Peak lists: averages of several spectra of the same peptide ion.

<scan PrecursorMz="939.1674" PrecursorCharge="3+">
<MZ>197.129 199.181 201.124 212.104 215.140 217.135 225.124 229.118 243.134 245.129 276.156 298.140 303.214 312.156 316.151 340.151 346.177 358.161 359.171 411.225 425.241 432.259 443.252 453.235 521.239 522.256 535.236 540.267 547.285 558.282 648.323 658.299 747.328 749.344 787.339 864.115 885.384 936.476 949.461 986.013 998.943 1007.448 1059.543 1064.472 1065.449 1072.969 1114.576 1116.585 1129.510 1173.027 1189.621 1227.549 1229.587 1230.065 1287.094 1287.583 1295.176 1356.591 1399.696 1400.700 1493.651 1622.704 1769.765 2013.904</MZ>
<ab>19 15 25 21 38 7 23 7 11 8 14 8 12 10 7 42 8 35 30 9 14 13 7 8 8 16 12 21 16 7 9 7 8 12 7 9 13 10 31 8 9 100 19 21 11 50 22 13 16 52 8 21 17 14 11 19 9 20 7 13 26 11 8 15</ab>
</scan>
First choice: LLPNFIFVANIESKDPQQIISGN(deam)EK
Chance of being right: 90%
Calculated monoisotopic mass: 2814.4804 Da
Bonds covered: 9 of 24
From protein: Glycine--tRNA ligase beta subunit (glyS, P00961)
Residues the ladder does not order: P3-N4, F5-I6, A9-D15, P16-I19, S21-N23, E24-K25
Fragment annotation:
  199.18 a2+
  276.16 y2+
  316.15 y6-NH3++
  535.24 y5+
  648.32 y6+
  936.48 y17++
  986.01 y18++
  1059.54 y19++
  1114.58 y10+
  1189.62 y21++
  1295.18 y23++

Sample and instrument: The sample was sourced from Escherichia coli. Fragmentation was carried out by HCD.